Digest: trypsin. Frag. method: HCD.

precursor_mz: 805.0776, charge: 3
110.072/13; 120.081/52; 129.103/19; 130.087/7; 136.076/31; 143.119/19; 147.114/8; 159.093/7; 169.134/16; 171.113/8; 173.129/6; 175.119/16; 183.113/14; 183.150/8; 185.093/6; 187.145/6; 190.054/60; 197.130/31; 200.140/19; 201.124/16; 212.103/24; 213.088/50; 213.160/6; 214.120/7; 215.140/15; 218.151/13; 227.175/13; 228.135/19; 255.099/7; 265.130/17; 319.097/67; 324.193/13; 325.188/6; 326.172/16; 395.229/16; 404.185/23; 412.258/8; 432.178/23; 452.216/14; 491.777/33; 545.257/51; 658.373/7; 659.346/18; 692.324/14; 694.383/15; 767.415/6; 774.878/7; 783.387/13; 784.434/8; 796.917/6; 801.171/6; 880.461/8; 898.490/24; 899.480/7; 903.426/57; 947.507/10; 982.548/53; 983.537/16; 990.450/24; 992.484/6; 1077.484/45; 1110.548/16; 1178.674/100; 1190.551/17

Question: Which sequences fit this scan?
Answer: QVLALC(+57.02)VNPDLLSSPNFPDDAK - confident, 99%

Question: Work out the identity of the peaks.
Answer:
147.11  y1+
218.15  y2+
545.26  y5+
692.32  y6+
903.43  y8+
452.22  y8++
990.45  y9+
1077.48  y10+
1190.55  y11+
228.14  b2+
412.26  b4+
784.43  b7+
898.49  b8+
1110.55  b10+
129.10  y1-H2O+
130.09  y1-NH3+
201.12  y2-NH3+
992.48  y18-H2O++
324.19  b3-NH3+
395.23  b4-NH3+
767.42  b7-NH3+
880.46  b8-H2O+
200.14  a2+
326.17  internal PDL
120.08  immonium F

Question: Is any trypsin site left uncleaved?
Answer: Zero.

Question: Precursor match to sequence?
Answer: Calc. m/z 805.0738, error +4.7 ppm.

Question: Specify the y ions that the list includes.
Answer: y1, y2, y5, y6, y8, y9, y10 and y11.